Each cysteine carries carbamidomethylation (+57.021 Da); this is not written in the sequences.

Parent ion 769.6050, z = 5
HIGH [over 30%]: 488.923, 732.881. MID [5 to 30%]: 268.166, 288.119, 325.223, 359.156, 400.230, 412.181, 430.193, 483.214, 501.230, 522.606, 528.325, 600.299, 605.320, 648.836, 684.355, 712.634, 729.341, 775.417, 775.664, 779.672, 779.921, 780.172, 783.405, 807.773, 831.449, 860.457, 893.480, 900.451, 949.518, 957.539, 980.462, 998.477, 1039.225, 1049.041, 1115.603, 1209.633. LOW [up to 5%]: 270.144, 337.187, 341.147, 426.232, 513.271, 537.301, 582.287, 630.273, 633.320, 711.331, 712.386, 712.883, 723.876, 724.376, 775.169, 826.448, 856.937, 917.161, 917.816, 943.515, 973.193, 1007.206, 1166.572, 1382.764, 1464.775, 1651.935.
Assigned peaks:
400.230	y3 +PQR
528.325	y4 +K
1209.633	y11
605.320	y11 2+
648.836	y12 2+ +S
684.355	y13 2+ +A
732.881	y14 2+ +P
488.923	y14 3+
783.405	y15 2+ +T
522.606	y15 3+
856.937	y16 2+ +F
900.451	y17 2+ +S
1049.041	y20 2+ +PTV
775.417	y22 3+ +VK
807.773	y23 3+ +P
831.449	y24 3+ +A
860.457	y25 3+ +S
893.480	y26 3+ +V
917.161	y27 3+ +A
949.518	y28 3+ +P
973.193	y29 3+ +A
1039.225	y31 3+ +PT
288.119	b3 +TDA
359.156	b4 +A
430.193	b5 +A
501.230	b6 +A
600.299	b7 +V
729.341	b8 +E
998.477	b11 +PTA
1166.572	b13 +PA
723.876	y14-H2O 2+
341.147	b4-H2O
412.181	b5-H2O
582.287	b7-H2O
711.331	b8-H2O
980.462	b11-H2O
268.166	internal PAV
270.144	internal PTA
325.223	internal PVK
426.232	internal PAVSA
537.301	internal PTAPAV
633.320	internal PTVSFT
724.376	y14-H2O 2+ M+1
Proposed peptide: TDAAAAVEPTAPAVSAPVKPTVSFTPASPSSSSHVKPQR 0.99
Modified residues: none | Formula: C168H271N47O56 | Calculated mass: 3842.9803 Da | Cleavages seen: 24 of 38 | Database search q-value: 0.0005 | Precursor neutral mass: 3842.989 Da | Order not shown by the fragments: T1-A3, P9-T10, V18-K19, P20-V22, P29-V35, P37-R39

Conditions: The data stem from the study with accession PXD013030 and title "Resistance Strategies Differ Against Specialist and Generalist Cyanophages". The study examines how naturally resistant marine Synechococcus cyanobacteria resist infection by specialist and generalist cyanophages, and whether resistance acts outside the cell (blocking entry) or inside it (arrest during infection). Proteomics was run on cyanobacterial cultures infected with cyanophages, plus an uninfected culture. Recorded for this sample: organism: Synechococcus; treatment: cyanophage infection. Proteolysis: trypsin. Setup: Q Exactive, HCD.